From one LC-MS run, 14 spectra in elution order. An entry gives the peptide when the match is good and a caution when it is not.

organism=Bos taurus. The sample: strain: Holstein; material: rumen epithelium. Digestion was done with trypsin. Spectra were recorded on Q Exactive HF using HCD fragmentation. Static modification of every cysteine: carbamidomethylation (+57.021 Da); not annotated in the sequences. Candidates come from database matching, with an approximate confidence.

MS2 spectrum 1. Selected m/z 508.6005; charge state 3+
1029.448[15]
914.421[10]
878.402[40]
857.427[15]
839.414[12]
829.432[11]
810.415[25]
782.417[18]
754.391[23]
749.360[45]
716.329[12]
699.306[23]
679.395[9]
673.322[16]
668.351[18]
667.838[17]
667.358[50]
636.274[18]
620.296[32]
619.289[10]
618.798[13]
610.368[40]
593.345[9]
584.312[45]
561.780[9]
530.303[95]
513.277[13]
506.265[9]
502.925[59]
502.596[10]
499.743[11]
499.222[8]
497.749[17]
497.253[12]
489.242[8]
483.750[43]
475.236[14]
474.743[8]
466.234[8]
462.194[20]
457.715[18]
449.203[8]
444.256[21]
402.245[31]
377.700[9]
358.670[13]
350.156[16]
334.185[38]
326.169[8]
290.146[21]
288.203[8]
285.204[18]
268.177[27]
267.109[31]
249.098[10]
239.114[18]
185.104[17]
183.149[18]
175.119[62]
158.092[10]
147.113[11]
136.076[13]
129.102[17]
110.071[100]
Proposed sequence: KRPIDCSHQNLR
Match confidence: 99%
Peak labels:
mz,ion
110.071,imm H
158.092,y1-NH3
175.119,y1
268.177,b2-NH3
285.204,b2
288.203,y2
326.169,int PID
334.185,y5++
377.700,y6++
402.245,y3
449.203,y7-NH3++
457.715,y7++
497.749,b8++
502.596,prec-H2O+++
502.925,prec-NH3+++
513.277,y4-NH3
530.303,y4
561.780,b9++
593.345,b5-NH3
610.368,b5
618.798,b10++
620.296,y10++
667.358,y5
754.391,y6
829.432,a7
839.414,b7-H2O
857.427,b7
914.421,y7
1029.448,y8

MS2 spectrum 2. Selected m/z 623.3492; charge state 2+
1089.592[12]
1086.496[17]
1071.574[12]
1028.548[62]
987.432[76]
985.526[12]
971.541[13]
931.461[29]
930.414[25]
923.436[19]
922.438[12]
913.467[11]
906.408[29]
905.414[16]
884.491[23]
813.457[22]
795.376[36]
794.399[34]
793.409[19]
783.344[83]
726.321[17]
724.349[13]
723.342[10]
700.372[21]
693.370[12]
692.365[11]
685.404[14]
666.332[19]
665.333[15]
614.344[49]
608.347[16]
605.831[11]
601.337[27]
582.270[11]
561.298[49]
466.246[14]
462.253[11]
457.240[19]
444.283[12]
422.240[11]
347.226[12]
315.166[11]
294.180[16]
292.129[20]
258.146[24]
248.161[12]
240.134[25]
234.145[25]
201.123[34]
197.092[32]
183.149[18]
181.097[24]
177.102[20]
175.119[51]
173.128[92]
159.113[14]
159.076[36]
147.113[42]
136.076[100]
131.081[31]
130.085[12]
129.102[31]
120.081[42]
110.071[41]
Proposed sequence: SLGSALRPTTSR
Match confidence: 70%
Peak labels:
mz,ion
173.128,a2
175.119,y1
201.123,b2
240.134,b3-H2O
258.146,b3
561.298,y5
614.344,prec-H2O++
685.404,b7
700.372,y6-NH3
813.457,y7-NH3
884.491,y8-NH3
1028.548,y10-NH3
1071.574,b11

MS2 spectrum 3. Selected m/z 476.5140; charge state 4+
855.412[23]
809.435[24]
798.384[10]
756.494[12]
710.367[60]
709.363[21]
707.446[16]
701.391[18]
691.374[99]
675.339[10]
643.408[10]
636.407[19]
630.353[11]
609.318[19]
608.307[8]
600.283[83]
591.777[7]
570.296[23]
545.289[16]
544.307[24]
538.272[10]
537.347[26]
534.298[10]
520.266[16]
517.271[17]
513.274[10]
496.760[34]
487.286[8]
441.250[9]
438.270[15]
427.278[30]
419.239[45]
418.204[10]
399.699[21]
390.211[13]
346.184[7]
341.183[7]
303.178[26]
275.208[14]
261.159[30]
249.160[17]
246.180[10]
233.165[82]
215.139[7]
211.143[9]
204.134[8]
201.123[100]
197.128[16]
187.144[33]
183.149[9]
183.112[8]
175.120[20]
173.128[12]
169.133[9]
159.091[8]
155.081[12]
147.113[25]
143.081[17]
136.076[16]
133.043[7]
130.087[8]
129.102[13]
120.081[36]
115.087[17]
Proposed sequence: KLDAGHELQPLAIVDQR
Match confidence: 90%
Peak labels:
mz,ion
175.120,y1
303.178,y2
418.204,y3
496.760,b9++
517.271,y4
534.298,b15+++
545.289,b10++
630.353,y5
701.391,y6

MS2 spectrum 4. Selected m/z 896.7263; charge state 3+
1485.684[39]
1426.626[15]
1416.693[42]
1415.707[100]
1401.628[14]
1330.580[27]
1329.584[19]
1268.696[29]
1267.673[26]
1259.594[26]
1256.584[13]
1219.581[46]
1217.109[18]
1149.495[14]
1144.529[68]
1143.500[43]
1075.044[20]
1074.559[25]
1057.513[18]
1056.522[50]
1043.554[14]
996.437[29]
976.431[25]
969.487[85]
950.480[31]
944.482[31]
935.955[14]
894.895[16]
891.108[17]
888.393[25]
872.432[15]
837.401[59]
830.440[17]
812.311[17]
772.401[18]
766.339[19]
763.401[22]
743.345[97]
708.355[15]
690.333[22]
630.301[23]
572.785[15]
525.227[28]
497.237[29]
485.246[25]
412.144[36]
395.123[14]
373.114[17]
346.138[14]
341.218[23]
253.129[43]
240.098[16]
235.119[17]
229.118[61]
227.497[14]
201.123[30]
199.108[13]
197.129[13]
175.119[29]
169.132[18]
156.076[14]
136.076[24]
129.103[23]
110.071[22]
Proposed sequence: VEYPTM[Oxidation]YSTDPEN[Deamidated]GHIFNCIQR
Match confidence: 65%
Close rivals: VEYP[Oxidation]TMYSTDPEN[Deamidated]GHIFNCIQR (25%)
These differ only in where the modification sits.
Peak labels (top candidate):
mz,ion
110.071,imm H
136.076,imm Y
175.119,y1
201.123,a2
229.118,b2
572.785,y9++
630.301,y10++
690.333,y5
743.345,y12++
766.339,y19+++
837.401,y6
894.895,y15++
950.480,y7
976.431,y16++
1259.594,y10
1485.684,y12

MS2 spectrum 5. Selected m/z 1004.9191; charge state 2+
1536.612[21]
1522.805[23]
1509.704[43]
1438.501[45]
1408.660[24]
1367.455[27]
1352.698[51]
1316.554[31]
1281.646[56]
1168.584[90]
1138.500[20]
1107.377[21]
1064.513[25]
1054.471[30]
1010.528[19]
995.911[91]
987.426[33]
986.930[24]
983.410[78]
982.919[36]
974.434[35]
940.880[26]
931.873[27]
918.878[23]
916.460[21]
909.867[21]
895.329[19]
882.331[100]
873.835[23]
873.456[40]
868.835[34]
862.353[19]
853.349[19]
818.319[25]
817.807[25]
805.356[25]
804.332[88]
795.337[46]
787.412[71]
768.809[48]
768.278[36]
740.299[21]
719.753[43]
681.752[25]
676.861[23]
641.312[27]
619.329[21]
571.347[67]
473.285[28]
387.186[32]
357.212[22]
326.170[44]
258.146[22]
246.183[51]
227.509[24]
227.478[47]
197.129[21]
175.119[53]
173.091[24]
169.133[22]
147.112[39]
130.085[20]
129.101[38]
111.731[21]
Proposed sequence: TANDAGYFDNEMAPVEVK, carrying a calcium ion in place of two protons (+37.947 Da) at an undetermined site
Match confidence: 90%
Peak labels:
mz,ion
129.101,y1-H2O
130.085,y1-NH3
147.112,y1
173.091,b2
246.183,y2
326.170,int PVE
357.212,y3-H2O
571.347,y5
740.299,y12++
768.809,y13++
795.337,y14-H2O++
804.332,y14++
853.349,y15-NH3++
909.867,y16-H2O++
918.878,y16++
995.911,prec-H2O++
1054.471,y9
1316.554,y11
1367.455,b12
1438.501,b13
1536.612,y13

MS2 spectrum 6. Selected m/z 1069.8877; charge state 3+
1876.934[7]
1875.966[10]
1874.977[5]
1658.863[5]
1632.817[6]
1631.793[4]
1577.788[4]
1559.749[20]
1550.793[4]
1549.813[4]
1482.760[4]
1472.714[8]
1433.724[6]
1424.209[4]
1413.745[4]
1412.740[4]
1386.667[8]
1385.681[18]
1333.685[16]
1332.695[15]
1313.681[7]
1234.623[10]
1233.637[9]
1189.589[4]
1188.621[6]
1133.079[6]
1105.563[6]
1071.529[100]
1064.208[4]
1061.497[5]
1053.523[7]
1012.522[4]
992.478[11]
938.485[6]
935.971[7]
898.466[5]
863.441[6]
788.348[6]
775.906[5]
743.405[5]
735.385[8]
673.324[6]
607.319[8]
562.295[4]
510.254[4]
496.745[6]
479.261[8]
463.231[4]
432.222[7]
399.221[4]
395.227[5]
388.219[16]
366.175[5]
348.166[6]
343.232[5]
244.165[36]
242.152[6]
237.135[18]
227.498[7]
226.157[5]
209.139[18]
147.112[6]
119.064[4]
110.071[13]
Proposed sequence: HVELQQQELQ[Deamidated]VPEVHVELQQQESQVPK
Match confidence: 45%
Close rivals: HVELQQQELQVPEVHVELQQQESQVPK with an M+1 precursor (15%)
Deamidation and a 13C precursor both add about 1 Da.
Peak labels (top candidate):
mz,ion
110.071,imm H
147.112,y1
209.139,a2
226.157,y2-H2O
237.135,b2
242.152,int LQ
244.165,y2
343.232,y3
348.166,b3-H2O
366.175,b3
432.222,b7++
463.231,int PEVH
479.261,b4
496.745,b8++
562.295,int PEVHV
607.319,b5
735.385,b6
863.441,b7
898.466,b15++
992.478,b8
1012.522,b17++
1053.523,y9-H2O
1064.208,prec-NH3+++
1071.529,y9
1105.563,b9
1133.079,b19++
1234.623,b10
1313.681,y11
1333.685,b11
1412.740,y12
1413.745,y12 iso1
1424.209,b24-H2O++
1482.760,b25++
1549.813,y13
1559.749,b13
1658.863,b14
1874.977,y16
1875.966,y16 iso1
1876.934,b16-H2O

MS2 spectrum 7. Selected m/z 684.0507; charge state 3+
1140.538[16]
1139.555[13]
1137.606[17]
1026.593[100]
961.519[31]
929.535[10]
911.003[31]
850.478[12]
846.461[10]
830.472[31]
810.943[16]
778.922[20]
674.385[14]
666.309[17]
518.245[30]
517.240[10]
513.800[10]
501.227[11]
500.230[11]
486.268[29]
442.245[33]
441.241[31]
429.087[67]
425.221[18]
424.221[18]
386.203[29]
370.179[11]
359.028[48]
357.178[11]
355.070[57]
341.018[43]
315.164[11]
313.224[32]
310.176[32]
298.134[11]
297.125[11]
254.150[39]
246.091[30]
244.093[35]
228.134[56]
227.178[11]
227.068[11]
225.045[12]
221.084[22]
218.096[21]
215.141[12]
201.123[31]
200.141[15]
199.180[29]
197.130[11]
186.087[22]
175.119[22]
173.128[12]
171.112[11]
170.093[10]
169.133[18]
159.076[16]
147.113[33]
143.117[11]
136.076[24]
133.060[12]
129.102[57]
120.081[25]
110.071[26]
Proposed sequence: KTSISFLSRPDLPNLAYK
Match confidence: 75%
Peak labels:
mz,ion
120.081,imm F
129.102,y1-H2O
136.076,imm Y
147.113,y1
310.176,y2
778.922,b14++
810.943,y14++
846.461,b8-H2O
911.003,y16++
961.519,y17++

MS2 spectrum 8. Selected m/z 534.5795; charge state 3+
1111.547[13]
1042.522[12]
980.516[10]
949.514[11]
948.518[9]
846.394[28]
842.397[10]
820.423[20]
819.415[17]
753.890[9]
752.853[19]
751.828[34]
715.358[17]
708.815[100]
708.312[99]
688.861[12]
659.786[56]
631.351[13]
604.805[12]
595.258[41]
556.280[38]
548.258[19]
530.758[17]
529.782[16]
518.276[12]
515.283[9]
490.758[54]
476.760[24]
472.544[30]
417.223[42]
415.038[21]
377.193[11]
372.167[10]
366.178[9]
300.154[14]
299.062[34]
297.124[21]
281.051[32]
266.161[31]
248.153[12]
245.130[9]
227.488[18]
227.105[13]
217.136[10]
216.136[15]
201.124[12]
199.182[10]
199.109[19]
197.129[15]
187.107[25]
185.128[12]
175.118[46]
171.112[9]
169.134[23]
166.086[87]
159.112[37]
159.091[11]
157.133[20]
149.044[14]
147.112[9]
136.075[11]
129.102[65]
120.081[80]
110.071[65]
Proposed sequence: VSPEEFTEIMNQR with a sodium ion in place of a proton (+21.982 Da) (unlocalised)
Match confidence: 90%
Peak labels:
mz,ion
120.081,imm F
159.112,a2
175.118,y1
187.107,b2
417.223,y3
472.544,y11+++
548.258,y4
659.786,y10++
708.312,y11++
708.815,y11++ iso1
751.828,y12++

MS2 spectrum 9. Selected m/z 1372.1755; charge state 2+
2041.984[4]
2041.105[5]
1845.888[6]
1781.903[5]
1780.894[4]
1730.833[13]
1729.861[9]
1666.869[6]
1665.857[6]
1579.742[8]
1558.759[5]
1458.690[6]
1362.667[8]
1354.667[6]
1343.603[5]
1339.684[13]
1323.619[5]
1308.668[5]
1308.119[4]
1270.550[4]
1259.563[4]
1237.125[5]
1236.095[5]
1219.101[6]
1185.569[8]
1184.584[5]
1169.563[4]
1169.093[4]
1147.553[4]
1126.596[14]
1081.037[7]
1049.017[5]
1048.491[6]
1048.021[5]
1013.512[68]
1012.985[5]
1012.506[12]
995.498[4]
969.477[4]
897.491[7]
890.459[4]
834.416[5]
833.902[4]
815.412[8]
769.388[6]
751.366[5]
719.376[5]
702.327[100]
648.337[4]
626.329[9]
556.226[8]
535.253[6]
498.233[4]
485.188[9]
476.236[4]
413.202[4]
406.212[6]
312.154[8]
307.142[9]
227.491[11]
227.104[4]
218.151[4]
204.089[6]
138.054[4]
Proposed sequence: VATPVDWKN[Deamidated]GDSVM[Oxidation]VLPTIPEEEAK with an M+1 precursor
Match confidence: 90%
Peak labels:
mz,ion
218.151,y2
227.104,int PE
312.154,int PVD
413.202,int TPVD
476.236,y4
485.188,int PEEE
498.233,int PVDW
556.226,int PEEEA
626.329,int PVDWK
702.327,y6
751.366,b7-H2O
769.388,b7
815.412,y7
897.491,b8
995.498,b9-NH3
1012.506,b9
1013.512,y9
1126.596,y10
1236.095,y22++
1339.684,prec-CH4SO++
1354.667,y12-H2O
1362.667,prec-H2O++
1729.861,b16
1730.833,y16
1845.888,y17

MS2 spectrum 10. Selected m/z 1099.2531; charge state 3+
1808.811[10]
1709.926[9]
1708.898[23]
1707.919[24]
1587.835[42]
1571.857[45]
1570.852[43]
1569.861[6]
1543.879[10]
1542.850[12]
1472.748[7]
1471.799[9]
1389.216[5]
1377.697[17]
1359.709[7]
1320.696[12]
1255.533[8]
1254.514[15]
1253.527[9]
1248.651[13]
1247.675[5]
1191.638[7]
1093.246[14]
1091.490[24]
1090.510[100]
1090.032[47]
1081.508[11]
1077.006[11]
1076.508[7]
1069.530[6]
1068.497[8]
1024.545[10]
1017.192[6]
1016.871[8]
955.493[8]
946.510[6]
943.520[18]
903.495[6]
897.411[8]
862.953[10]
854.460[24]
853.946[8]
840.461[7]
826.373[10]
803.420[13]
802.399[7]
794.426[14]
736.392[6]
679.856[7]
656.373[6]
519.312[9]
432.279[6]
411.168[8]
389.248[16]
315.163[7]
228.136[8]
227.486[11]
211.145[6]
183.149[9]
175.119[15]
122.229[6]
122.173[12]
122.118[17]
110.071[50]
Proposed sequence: LNSVQSSERPLFLVHPIEGSTTVFHSLATK with an M+1 precursor
Match confidence: 90%
Peak labels:
mz,ion
110.071,imm H
228.136,b2
315.163,b3
432.279,y4
519.312,y5
656.373,y6
679.856,b12++
736.392,b13++
794.426,y15++
853.946,y16-H2O++
854.460,b15++
862.953,y16++
1081.508,b10-NH3
1093.246,prec-NH3+++
1191.638,y11
1248.651,y12
1359.709,y13-H2O
1377.697,y13
1471.799,b13
1570.852,b14
1571.857,b14 iso1
1587.835,y15
1707.919,b15

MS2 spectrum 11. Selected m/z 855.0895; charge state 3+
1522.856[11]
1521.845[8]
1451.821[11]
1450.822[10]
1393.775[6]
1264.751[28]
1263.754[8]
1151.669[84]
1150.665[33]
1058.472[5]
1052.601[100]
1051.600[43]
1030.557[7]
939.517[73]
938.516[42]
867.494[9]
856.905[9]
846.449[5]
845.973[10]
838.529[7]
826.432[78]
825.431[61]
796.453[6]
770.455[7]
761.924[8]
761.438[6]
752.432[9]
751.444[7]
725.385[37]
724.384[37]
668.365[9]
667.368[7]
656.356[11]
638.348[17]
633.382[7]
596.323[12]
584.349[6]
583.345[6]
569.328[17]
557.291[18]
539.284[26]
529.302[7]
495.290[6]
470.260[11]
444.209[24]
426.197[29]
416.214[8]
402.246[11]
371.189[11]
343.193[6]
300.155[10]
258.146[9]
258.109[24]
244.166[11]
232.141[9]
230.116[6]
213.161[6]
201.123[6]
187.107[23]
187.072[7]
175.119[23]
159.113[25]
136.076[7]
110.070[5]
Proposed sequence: VEKEETSGESVEDIYANIPDLPK with an M+1 precursor
Match confidence: 60%
Peak labels:
mz,ion
136.076,imm Y
201.123,a2
244.166,y2
569.328,y5
796.453,y7
867.494,y8
1030.557,y9
1058.472,b10-H2O

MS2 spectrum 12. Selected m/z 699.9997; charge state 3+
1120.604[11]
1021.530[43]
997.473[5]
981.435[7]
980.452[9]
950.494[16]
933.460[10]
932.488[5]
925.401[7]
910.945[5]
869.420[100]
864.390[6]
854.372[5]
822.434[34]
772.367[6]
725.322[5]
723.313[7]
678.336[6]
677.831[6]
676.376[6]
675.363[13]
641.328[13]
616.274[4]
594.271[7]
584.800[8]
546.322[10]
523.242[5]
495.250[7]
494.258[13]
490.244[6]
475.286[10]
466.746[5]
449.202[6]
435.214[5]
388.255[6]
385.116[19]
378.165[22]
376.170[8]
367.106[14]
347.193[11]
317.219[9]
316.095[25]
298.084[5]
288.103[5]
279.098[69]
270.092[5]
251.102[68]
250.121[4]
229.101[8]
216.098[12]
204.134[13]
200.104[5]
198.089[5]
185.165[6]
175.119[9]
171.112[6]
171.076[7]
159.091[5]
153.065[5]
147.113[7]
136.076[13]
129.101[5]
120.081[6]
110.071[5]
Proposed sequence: unknown

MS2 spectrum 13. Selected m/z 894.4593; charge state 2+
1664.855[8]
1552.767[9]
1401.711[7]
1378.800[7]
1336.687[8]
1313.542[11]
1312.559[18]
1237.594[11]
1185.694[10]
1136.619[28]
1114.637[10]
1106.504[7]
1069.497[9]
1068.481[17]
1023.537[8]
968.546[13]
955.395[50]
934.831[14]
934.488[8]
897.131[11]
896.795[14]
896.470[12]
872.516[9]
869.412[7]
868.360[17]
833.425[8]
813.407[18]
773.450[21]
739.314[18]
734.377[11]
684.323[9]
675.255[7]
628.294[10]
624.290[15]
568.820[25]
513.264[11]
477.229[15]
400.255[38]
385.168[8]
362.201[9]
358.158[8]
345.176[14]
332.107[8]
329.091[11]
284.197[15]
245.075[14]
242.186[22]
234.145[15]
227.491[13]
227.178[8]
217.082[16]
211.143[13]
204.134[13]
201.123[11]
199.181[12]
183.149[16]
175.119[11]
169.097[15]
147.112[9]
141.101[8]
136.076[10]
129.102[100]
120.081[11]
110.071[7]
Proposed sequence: ILGLGDLGCN[Deamidated]GM[Oxidation]GIPVGK
Match confidence: 65%
Peak labels:
mz,ion
129.102,y1-H2O
147.112,y1
199.181,a2
204.134,y2
227.178,b2
284.197,b3
400.255,y4
1106.504,y11

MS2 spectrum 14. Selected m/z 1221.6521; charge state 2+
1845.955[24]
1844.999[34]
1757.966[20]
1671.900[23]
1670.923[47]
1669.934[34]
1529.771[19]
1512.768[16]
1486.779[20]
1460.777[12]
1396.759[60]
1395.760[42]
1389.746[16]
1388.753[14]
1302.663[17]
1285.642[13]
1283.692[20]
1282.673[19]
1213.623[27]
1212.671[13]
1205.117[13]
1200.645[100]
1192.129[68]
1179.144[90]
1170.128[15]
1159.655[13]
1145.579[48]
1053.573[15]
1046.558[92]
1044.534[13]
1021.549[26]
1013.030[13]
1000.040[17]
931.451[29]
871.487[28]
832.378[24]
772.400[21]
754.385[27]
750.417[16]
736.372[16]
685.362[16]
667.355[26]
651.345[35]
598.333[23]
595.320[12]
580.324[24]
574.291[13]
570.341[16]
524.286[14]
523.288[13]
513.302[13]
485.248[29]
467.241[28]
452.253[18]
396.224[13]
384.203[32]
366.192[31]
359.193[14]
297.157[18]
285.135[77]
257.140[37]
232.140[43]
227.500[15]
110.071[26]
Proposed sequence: HFVTISSPLATQ[Deamidated]IPQAVGAAYAAK
Match confidence: 45%
Close rivals: HFVTISSPLATQIPQ[Deamidated]AVGAAYAAK (10%); HFVTISSPLATQIPQAVGAAYAAK with an M+1 precursor (10%)
Peak labels (top candidate):
mz,ion
110.071,imm H
257.140,a2
285.135,b2
297.157,int PQA
366.192,b3-H2O
384.203,b3
396.224,int PQAV
452.253,y4
467.241,b4-H2O
485.248,b4
523.288,y5
524.286,int PQAVGA
570.341,a5
580.324,y12++
598.333,b5
651.345,y7
667.355,b6-H2O
685.362,b6
750.417,y8
754.385,b7-H2O
772.400,b7
1021.549,y21-NH3++
1046.558,y11
1053.573,b10
1159.655,y12
1212.671,prec-H2O++
1389.746,y14
1396.759,b13
1460.777,y15
1670.923,y17
1757.966,y18
1844.999,y19